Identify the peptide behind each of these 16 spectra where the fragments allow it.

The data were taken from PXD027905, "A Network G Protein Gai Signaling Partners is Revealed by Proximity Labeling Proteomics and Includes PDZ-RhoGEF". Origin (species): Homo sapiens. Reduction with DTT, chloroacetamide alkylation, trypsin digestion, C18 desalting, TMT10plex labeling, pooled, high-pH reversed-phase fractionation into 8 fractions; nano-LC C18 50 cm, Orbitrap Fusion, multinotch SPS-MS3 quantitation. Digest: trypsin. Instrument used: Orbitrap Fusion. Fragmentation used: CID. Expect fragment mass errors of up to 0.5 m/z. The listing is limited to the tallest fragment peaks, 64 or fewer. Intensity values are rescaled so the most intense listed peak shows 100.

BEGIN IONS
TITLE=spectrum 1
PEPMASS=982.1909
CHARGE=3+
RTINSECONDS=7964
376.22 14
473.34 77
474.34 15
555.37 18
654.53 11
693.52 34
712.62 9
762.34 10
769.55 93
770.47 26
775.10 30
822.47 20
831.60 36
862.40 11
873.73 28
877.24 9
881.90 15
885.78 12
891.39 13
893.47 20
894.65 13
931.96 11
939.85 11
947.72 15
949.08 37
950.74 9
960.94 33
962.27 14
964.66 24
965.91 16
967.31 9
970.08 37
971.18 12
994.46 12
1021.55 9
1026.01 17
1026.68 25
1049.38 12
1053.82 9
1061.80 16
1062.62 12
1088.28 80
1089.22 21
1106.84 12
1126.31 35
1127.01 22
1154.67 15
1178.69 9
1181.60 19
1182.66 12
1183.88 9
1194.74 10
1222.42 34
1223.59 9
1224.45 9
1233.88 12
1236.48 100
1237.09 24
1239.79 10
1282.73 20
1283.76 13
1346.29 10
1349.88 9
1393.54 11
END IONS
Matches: {"(tmt)-ILVVDPVTSEHELTC(cam)QAEGYPK(tmt) isolated at M+1": "99%"}
Taxon: Homo sapiens
Fragment annotation: [(376.22, "y1+"), (473.34, "y2+"), (474.34, "y2+ 13C"), (555.37, "b3+"), (654.53, "b4+"), (693.52, "y4+"), (769.55, "b5+"), (770.47, "b5+ 13C"), (775.10, "b12++"), (822.47, "y5+"), (831.60, "y12++ or b13++"), (881.90, "b14++"), (893.47, "y6+"), (894.65, "y6+ 13C"), (947.72, "b7-H2O+"), (962.27, "b15++"), (1021.55, "y7+"), (1026.01, "b16++"), (1061.80, "b17++"), (1088.28, "y17++"), (1126.31, "b18++"), (1154.67, "b19++"), (1181.60, "y8+"), (1182.66, "y8+ 13C"), (1236.48, "b20++"), (1282.73, "b10+ or y9+")]

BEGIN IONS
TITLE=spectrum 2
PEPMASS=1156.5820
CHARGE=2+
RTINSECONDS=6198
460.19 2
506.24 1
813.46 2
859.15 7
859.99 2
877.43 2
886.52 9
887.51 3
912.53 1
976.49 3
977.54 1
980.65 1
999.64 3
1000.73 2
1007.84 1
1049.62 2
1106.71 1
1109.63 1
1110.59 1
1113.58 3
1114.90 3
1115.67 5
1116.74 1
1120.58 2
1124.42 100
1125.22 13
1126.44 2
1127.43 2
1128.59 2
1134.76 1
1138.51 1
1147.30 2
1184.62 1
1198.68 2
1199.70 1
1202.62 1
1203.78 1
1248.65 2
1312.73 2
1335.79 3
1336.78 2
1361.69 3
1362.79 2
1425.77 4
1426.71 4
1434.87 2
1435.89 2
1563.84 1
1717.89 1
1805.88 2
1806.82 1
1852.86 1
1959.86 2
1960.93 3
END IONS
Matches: {"(tmt)-M(ox)EGGGAEVHAQLPSLEGDLR isolated at M+1": "90%"}
Taxon: Homo sapiens
Fragment annotation: [(877.43, "b7+"), (886.52, "y8+"), (887.51, "y8+ 13C"), (976.49, "b8+"), (977.54, "b8+ 13C"), (999.64, "y9+"), (1000.73, "y9+ 13C"), (1113.58, "b9+"), (1184.62, "b10+"), (1198.68, "y11+"), (1199.70, "y11+ 13C"), (1312.73, "b11+"), (1335.79, "y12+"), (1336.78, "y12+ 13C"), (1425.77, "b12+"), (1426.71, "b12+ 13C"), (1434.87, "y13+"), (1435.89, "y13+ 13C")]

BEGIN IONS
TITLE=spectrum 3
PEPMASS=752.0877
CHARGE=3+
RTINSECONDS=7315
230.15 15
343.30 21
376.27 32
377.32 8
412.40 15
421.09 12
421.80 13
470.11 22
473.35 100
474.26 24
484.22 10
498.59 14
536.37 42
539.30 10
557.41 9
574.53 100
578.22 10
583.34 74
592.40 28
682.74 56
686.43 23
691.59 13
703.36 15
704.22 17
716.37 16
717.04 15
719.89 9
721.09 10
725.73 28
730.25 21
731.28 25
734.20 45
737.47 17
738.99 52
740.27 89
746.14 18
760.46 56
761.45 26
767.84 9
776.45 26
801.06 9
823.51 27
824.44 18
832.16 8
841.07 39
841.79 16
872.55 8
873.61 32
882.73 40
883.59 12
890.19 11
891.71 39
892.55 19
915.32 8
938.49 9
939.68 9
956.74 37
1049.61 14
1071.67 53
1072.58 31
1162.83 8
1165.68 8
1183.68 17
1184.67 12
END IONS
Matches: {"(tmt)-IPVFHN(deam)GSTPTLGETPK(tmt)": "98%"}
Error: +0.1 ppm
Taxon: Homo sapiens
Fragment annotation: [(343.30, "b1+"), (376.27, "y1+"), (377.32, "y1+ 13C"), (412.40, "b5++ or a2+"), (473.35, "y2+"), (474.26, "y2+ 13C"), (498.59, "b7++"), (536.37, "y8++"), (539.30, "b3+"), (557.41, "y3-NH3+"), (574.53, "y3+"), (583.34, "b9-H2O++"), (592.40, "b9++"), (686.43, "b4+"), (691.59, "b11++"), (703.36, "y4+"), (716.37, "y12++"), (738.99, "b12-H2O++"), (746.14, "prec-H2O+++"), (760.46, "y5+"), (761.45, "y5+ 13C"), (823.51, "b5+"), (824.44, "b5+ 13C"), (832.16, "b14-H2O++"), (841.07, "b14++"), (873.61, "y6+"), (882.73, "b15-H2O++"), (891.71, "b15++"), (938.49, "b6+"), (956.74, "y16++"), (1071.67, "y8+"), (1072.58, "y8+ 13C"), (1165.68, "b9-H2O+"), (1183.68, "b9+"), (1184.67, "b9+ 13C")]

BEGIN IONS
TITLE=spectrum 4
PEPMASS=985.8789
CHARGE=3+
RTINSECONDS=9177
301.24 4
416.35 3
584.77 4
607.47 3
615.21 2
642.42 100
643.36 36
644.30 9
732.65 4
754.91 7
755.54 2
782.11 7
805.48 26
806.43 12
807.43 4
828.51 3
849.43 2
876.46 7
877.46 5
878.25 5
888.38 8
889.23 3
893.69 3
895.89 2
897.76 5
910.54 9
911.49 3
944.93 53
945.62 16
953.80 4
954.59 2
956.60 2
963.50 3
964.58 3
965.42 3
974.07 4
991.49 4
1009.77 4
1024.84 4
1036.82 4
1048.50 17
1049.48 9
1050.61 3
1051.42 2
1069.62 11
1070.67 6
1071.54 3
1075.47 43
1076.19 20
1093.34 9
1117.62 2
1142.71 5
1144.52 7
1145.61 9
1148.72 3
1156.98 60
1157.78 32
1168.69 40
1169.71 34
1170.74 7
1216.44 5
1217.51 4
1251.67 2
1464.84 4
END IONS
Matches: {"(tmt)-APPGFLGSLVPVVVETLGDAYPELQR isolated at M+2": "90%"}
Taxon: Homo sapiens
Fragment annotation: [(301.24, "b1+"), (416.35, "y3+"), (642.42, "y5+"), (643.36, "y5+ 13C"), (732.65, "b13++"), (782.11, "b14++"), (805.48, "y6+"), (806.43, "y6+ 13C"), (876.46, "y7+"), (877.46, "y7+ 13C"), (888.38, "b16-H2O++ or b16-NH3++"), (893.69, "y16++"), (944.93, "b17-H2O++"), (953.80, "b17++"), (956.60, "b8+"), (991.49, "y8+"), (1048.50, "y9+"), (1049.48, "y9+ 13C"), (1069.62, "b9+"), (1070.67, "b9+ 13C"), (1075.47, "b20++"), (1144.52, "y10-NH3+"), (1156.98, "b21++"), (1168.69, "b10+"), (1169.71, "b10+ 13C")]

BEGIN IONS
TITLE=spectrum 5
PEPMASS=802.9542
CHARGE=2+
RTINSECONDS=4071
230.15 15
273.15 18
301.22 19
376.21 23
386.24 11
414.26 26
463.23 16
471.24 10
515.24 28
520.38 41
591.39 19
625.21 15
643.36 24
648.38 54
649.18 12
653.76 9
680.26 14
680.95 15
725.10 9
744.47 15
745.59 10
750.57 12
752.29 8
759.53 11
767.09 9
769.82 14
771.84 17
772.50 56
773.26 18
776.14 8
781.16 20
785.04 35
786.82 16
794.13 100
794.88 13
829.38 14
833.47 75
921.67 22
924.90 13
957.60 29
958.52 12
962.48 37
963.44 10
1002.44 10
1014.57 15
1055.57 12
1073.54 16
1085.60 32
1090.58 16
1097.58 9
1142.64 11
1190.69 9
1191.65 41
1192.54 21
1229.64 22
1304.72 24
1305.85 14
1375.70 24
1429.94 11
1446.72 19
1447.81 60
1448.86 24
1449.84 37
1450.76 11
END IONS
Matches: {"(tmt)-ALTQEGQGAGSK(tmt)": "99%"}
Error: +0.2 ppm
Taxon: Homo sapiens
Peptide ends: one end was not made by the enzyme
Fragment annotation: [(273.15, "a1+"), (301.22, "b1+"), (376.21, "y1+"), (386.24, "a2+"), (414.26, "b2+"), (463.23, "y2+"), (515.24, "b3+"), (520.38, "y3+"), (591.39, "y4+"), (643.36, "b4+"), (648.38, "y5+"), (744.47, "a5+"), (772.50, "b5+"), (794.13, "prec-H2O++"), (829.38, "b6+"), (833.47, "y7+"), (957.60, "b7+"), (958.52, "b7+ 13C"), (962.48, "y8+"), (963.44, "y8+ 13C"), (1014.57, "b8+"), (1073.54, "y9-NH3+"), (1085.60, "b9+"), (1090.58, "y9+"), (1142.64, "b10+"), (1191.65, "y10+"), (1192.54, "y10+ 13C"), (1229.64, "b11+"), (1304.72, "y11+"), (1305.85, "y11+ 13C")]

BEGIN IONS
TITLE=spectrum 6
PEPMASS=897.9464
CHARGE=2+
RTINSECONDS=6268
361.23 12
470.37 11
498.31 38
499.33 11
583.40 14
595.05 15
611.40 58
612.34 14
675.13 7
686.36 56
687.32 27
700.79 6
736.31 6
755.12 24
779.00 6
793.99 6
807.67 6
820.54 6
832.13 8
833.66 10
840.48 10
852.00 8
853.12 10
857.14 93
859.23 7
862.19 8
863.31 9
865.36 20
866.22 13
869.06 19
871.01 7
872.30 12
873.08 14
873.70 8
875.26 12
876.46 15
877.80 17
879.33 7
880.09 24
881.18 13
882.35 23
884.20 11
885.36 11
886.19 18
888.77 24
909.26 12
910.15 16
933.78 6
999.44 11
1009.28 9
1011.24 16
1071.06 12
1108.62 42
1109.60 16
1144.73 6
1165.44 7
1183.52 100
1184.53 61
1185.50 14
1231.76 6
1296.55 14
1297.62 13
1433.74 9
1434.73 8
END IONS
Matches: {"(tmt)-MHLPSPTDSNFYR isolated at M+1": "75%", "something unlisted": "25%"}
Fragment annotation: [(361.23, "b1+"), (470.37, "a2+"), (498.31, "b2+"), (499.33, "b2+ 13C"), (583.40, "a3+"), (611.40, "b3+"), (612.34, "b3+ 13C"), (686.36, "y5+"), (687.32, "y5+ 13C"), (888.77, "prec-H2O++"), (999.44, "y8+"), (1108.62, "b8+"), (1109.60, "b8+ 13C"), (1165.44, "y10-H2O+"), (1183.52, "y10+"), (1184.53, "y10+ 13C"), (1296.55, "y11+"), (1297.62, "y11+ 13C"), (1433.74, "y12+"), (1434.73, "y12+ 13C")]

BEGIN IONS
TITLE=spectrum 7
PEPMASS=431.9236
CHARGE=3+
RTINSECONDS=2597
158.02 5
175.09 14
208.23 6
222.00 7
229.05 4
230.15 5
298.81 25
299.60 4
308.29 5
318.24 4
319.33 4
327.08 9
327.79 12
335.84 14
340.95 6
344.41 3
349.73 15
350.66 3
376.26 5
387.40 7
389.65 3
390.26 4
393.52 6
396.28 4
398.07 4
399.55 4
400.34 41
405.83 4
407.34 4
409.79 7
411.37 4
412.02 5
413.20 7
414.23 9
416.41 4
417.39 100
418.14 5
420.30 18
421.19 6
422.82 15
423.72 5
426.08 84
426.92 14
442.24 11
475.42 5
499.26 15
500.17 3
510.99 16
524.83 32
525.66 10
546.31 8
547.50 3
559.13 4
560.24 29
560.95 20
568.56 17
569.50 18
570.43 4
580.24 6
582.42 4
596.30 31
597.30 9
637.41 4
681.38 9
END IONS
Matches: {"(tmt)-RGPGTPGPVAR": "99%"}
Error: -2.0 ppm
Taxon: Homo sapiens
Fragment annotation: [(158.02, "y1-NH3+"), (175.09, "y1+"), (229.05, "y2-NH3+"), (298.81, "y6++"), (327.08, "y3-H2O+"), (417.39, "y9-H2O++"), (442.24, "y4+"), (499.26, "y5+"), (500.17, "y5+ 13C"), (524.83, "b9++"), (560.24, "b10++"), (596.30, "y6+"), (681.38, "b5-NH3+")]

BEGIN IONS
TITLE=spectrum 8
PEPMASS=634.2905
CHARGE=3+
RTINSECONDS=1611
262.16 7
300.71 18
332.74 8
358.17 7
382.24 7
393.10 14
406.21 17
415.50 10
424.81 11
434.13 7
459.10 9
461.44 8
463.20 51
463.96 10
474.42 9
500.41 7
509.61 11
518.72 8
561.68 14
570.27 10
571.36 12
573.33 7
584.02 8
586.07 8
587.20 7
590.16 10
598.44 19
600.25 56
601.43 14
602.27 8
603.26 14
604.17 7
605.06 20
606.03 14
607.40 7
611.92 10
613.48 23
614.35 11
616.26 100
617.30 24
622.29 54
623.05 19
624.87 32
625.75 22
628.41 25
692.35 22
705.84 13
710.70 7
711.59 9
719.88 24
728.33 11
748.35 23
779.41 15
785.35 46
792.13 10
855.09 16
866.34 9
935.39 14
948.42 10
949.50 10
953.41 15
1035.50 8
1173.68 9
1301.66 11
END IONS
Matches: {"(tmt)-GSSSGSSSSYGQHGSGSR": "99%"}
Error: -0.7 ppm
Taxon: Homo sapiens
Peptide ends: one end was not made by the enzyme
Fragment annotation: [(262.16, "y2+"), (300.71, "y6++"), (406.21, "y4+"), (463.20, "y5+"), (518.72, "y10++"), (561.68, "y11++"), (600.25, "y6+"), (601.43, "y6+ 13C"), (628.41, "prec-H2O+++"), (692.35, "b6+"), (710.70, "b13-H2O++"), (719.88, "b13++"), (728.33, "y7+"), (748.35, "b14++"), (779.41, "b7+"), (785.35, "y8+"), (792.13, "b15++"), (855.09, "b17-H2O++"), (866.34, "b8+"), (935.39, "b9-H2O+"), (948.42, "y9+"), (953.41, "b9+"), (1035.50, "y10+"), (1301.66, "b12+")]

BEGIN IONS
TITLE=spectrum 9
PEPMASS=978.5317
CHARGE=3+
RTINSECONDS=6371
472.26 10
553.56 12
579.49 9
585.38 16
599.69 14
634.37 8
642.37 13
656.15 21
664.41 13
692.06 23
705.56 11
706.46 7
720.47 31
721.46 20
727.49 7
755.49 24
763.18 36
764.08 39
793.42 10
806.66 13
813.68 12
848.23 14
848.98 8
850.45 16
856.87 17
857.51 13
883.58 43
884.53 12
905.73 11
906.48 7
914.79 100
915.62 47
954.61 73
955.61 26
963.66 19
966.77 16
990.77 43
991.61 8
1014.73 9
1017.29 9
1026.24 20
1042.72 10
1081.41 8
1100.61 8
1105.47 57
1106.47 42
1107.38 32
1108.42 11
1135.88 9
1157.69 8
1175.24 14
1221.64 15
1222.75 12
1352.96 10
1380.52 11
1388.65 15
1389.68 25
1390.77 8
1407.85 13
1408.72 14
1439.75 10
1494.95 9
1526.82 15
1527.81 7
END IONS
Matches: {"(tmt)-GGQIGLQAPGLSVSGPQGH(cam)LESGSGK(tmt)": "20%", "(tmt)-GGQIGLQAPGLSVSGPQGHLE(cam)SGSGK(tmt)": "5%", "something unlisted": "75%"}
Too few site-determining ions to place the modification firmly.
Fragment annotation under the best match: [(472.26, "b3+"), (579.49, "y9++"), (585.38, "b4+"), (634.37, "y10-H2O++"), (642.37, "b5+"), (664.41, "y5+"), (692.06, "y11++"), (720.47, "y12++"), (727.49, "a6+"), (755.49, "b6+"), (764.08, "y13++"), (793.42, "y6+"), (813.68, "y14++"), (856.87, "y15++"), (883.58, "b7+"), (884.53, "b7+ 13C"), (906.48, "y7+"), (954.61, "b8+"), (955.61, "b8+ 13C"), (990.77, "y18++"), (1014.73, "b19++"), (1026.24, "y19++"), (1100.61, "y8+"), (1135.88, "b21++"), (1157.69, "y9+"), (1175.24, "y22++"), (1221.64, "b11+"), (1222.75, "b11+ 13C"), (1407.85, "b13+"), (1408.72, "b13+ 13C"), (1439.75, "y12+"), (1494.95, "b14+"), (1526.82, "y13+"), (1527.81, "y13+ 13C")]

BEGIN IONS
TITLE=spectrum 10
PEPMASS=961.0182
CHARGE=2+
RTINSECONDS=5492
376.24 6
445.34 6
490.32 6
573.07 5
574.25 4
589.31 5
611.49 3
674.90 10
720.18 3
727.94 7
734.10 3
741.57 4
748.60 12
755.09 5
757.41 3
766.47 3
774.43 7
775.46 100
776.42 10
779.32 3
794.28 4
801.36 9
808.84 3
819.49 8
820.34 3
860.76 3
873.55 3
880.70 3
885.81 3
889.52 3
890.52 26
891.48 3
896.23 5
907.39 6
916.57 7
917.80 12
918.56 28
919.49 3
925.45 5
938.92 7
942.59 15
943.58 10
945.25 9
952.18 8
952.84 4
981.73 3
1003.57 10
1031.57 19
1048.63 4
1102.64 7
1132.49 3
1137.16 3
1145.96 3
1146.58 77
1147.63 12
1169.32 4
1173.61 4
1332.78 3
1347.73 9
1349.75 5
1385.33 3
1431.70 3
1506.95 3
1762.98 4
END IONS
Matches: {"(tmt)-SQESSAVLN(deam)GEVNK(tmt)": "99%"}
Error: +0.7 ppm
Taxon: Homo sapiens
Fragment annotation: [(376.24, "y1+"), (445.34, "b2+"), (490.32, "y2+"), (589.31, "y3+"), (757.41, "y5-H2O+"), (775.46, "y5+"), (776.42, "y5+ 13C"), (801.36, "b6-H2O+"), (819.49, "b6+"), (820.34, "b6+ 13C"), (873.55, "y6-NH3+"), (890.52, "y6+"), (891.48, "y6+ 13C"), (918.56, "b7+"), (919.49, "b7+ 13C"), (952.18, "prec-H2O++"), (1003.57, "y7+"), (1031.57, "b8+"), (1102.64, "y8+"), (1146.58, "b9+"), (1147.63, "b9+ 13C"), (1173.61, "y9+"), (1332.78, "b11+"), (1347.73, "y11+"), (1431.70, "b12+")]

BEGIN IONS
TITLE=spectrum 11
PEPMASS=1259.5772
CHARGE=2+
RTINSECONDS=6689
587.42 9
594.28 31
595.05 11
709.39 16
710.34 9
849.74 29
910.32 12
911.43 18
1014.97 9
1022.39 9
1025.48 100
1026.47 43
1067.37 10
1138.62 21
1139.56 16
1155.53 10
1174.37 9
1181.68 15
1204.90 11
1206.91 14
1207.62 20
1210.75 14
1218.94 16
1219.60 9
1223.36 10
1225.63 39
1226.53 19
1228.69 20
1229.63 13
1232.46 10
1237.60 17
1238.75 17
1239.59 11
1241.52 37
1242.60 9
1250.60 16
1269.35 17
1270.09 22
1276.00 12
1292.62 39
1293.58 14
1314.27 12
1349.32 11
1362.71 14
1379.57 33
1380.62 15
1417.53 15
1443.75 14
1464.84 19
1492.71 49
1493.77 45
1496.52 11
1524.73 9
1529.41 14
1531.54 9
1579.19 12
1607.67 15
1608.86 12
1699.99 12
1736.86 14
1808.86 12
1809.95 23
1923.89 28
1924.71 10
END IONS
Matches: {"(tmt)-DTTSFEDISPQGVSDDSSTGSR isolated at M+1": "90%"}
Taxon: Homo sapiens
Fragment annotation: [(594.28, "y6+"), (709.39, "y7+"), (710.34, "y7+ 13C"), (911.43, "y9+"), (1025.48, "b7+"), (1026.47, "b7+ 13C"), (1067.37, "y11+"), (1138.62, "b8+"), (1139.56, "b8+ 13C"), (1207.62, "b9-H2O+"), (1225.63, "b9+"), (1226.53, "b9+ 13C"), (1292.62, "y13+"), (1293.58, "y13+ 13C"), (1379.57, "y14+"), (1380.62, "y14+ 13C"), (1492.71, "y15+"), (1493.77, "y15+ 13C"), (1607.67, "y16+"), (1608.86, "y16+ 13C"), (1736.86, "y17+"), (1808.86, "b15+"), (1923.89, "b16+"), (1924.71, "b16+ 13C")]

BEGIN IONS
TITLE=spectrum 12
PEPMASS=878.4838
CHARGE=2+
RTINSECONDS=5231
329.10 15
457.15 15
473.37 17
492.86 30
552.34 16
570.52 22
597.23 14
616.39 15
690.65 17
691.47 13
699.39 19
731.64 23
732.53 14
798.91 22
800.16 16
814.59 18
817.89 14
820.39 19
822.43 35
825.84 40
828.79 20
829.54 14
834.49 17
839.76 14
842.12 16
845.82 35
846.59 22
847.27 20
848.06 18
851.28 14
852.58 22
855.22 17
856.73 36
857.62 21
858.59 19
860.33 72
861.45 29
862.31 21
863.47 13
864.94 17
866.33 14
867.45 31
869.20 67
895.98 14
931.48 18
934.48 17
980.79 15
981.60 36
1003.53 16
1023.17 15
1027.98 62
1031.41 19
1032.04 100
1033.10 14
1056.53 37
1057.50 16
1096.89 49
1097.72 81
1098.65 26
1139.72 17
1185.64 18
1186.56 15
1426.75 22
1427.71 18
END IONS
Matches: {"(tmt)-VAGIESHSELQISR isolated at M+1": "40%", "something unlisted": "60%"}
Fragment annotation: [(329.10, "b1+"), (457.15, "b3+"), (552.34, "b4-H2O+"), (570.52, "b4+"), (616.39, "y5+"), (699.39, "b5+"), (869.20, "prec-H2O++"), (1056.53, "y9+"), (1057.50, "y9+ 13C"), (1139.72, "b9+"), (1185.64, "y10+"), (1186.56, "y10+ 13C"), (1426.75, "y13+"), (1427.71, "y13+ 13C")]

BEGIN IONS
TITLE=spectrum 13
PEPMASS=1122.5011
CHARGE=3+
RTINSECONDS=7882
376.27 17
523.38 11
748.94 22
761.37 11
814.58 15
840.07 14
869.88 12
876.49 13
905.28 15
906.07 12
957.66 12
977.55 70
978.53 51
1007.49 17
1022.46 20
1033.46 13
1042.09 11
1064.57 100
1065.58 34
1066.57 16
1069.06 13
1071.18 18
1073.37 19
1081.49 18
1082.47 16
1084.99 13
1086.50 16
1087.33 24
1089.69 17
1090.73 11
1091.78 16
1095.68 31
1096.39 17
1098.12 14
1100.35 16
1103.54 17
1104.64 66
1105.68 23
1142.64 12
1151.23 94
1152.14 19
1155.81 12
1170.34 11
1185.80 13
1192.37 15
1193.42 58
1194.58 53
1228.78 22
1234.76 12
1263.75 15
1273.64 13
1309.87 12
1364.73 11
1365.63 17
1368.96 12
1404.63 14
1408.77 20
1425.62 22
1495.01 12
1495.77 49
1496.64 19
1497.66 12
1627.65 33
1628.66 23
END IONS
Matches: {"(tmt)-EEIC(cam)DMDSSEAMSLESQESPNENFK(tmt) isolated at M+1": "99%"}
Taxon: Homo sapiens
Fragment annotation: [(376.27, "y1+"), (523.38, "y2+"), (761.37, "b4+"), (814.58, "b12++"), (869.88, "y13++"), (876.49, "b5+"), (977.55, "y6+"), (978.53, "y6+ 13C"), (1007.49, "b6+"), (1022.46, "b16++"), (1064.57, "y7+"), (1065.58, "y7+ 13C"), (1086.50, "b17++"), (1151.23, "b18++"), (1364.73, "b22++"), (1408.77, "y10+"), (1425.62, "b10+"), (1627.65, "b12+"), (1628.66, "b12+ 13C")]

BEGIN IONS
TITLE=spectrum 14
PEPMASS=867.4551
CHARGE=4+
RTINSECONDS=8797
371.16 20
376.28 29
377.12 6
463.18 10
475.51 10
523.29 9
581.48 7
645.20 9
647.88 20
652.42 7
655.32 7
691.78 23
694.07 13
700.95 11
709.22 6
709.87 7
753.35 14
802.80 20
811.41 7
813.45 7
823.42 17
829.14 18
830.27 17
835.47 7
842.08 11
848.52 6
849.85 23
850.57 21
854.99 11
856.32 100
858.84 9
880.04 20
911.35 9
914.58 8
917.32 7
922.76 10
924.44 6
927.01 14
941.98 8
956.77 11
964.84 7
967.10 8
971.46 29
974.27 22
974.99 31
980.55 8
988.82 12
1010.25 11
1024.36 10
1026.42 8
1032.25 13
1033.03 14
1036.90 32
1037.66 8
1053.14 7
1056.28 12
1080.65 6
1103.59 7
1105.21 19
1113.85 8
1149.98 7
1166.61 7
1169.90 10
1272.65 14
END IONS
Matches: {"(tmt)-LK(tmt)PEC(cam)STEELLSILSDAEEYTDLPVR isolated at M+1": "35%", "something unlisted": "65%"}
Fragment annotation: [(371.16, "y3+"), (581.48, "y5-H2O+"), (823.42, "b10++"), (880.04, "b11++"), (911.35, "y16++"), (980.55, "b13++"), (1032.25, "y18++"), (1036.90, "b14++"), (1103.59, "y9-H2O+")]

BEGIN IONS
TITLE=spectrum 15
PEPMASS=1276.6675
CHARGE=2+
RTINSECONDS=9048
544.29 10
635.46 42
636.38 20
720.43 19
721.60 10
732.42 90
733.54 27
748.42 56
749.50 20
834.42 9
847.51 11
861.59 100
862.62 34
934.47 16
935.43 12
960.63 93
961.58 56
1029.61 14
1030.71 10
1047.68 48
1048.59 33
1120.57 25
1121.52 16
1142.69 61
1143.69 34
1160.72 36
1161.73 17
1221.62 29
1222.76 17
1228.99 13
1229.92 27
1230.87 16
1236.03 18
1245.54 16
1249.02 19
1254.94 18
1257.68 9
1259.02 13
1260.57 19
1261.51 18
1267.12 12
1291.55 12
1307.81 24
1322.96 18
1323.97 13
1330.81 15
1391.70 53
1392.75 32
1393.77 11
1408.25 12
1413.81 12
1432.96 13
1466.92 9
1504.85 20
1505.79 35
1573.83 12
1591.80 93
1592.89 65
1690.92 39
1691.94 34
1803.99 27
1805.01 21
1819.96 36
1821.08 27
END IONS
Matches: {"(tmt)-FSGNLLVSLLGTWSDTSSGGPAR isolated at M+1": "90%"}
Taxon: Homo sapiens
Fragment annotation: [(544.29, "y6+"), (635.46, "b4+"), (636.38, "b4+ 13C"), (720.43, "a5+"), (732.42, "y8+"), (733.54, "y8+ 13C"), (748.42, "b5+"), (749.50, "b5+ 13C"), (847.51, "y9+"), (861.59, "b6+"), (862.62, "b6+ 13C"), (934.47, "y10+"), (935.43, "y10+ 13C"), (960.63, "b7+"), (961.58, "b7+ 13C"), (1029.61, "b8-H2O+"), (1047.68, "b8+"), (1048.59, "b8+ 13C"), (1120.57, "y11+"), (1121.52, "y11+ 13C"), (1142.69, "b9-H2O+"), (1143.69, "b9-H2O+ 13C"), (1160.72, "b9+"), (1161.73, "b9+ 13C"), (1221.62, "y12+"), (1222.76, "y12+ 13C"), (1260.57, "y13-H2O+"), (1261.51, "y13-H2O+ 13C"), (1267.12, "prec-H2O++"), (1330.81, "b11+"), (1391.70, "y14+"), (1392.75, "y14+ 13C"), (1413.81, "b12-H2O+"), (1504.85, "y15+"), (1573.83, "y16-H2O+"), (1591.80, "y16+"), (1592.89, "y16+ 13C"), (1690.92, "y17+"), (1691.94, "y17+ 13C"), (1803.99, "y18+"), (1805.01, "y18+ 13C"), (1819.96, "b15+"), (1821.08, "b15+ 13C")]

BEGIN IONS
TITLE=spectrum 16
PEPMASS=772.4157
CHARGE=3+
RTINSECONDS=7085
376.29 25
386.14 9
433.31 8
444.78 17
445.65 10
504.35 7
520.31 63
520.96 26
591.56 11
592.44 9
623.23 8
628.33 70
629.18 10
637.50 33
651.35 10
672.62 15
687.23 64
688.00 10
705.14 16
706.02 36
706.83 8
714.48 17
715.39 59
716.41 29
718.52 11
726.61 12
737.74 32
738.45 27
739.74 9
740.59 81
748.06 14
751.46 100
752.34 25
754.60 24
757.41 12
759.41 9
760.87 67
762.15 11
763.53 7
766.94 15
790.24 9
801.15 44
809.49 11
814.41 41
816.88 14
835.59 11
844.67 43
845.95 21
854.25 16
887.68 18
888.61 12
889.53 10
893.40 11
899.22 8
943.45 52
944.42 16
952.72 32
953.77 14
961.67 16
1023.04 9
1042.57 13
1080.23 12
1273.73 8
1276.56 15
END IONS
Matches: {"(tmt)-RPLSIQDSFVEVSPVC(cam)PR": "99%"}
Error: -2.3 ppm
Taxon: Homo sapiens
Fragment annotation: [(386.14, "b1+"), (520.31, "b7++"), (628.33, "y5+"), (629.18, "y5+ 13C"), (637.50, "b9++"), (687.23, "b10++"), (715.39, "y6+"), (716.41, "y6+ 13C"), (751.46, "b11++"), (801.15, "b12++"), (814.41, "y7+"), (816.88, "y14++"), (835.59, "b13-H2O++"), (844.67, "b13++"), (893.40, "b14++"), (943.45, "y8+"), (944.42, "y8+ 13C"), (1042.57, "y9+"), (1273.73, "b9+"), (1276.56, "y11+")]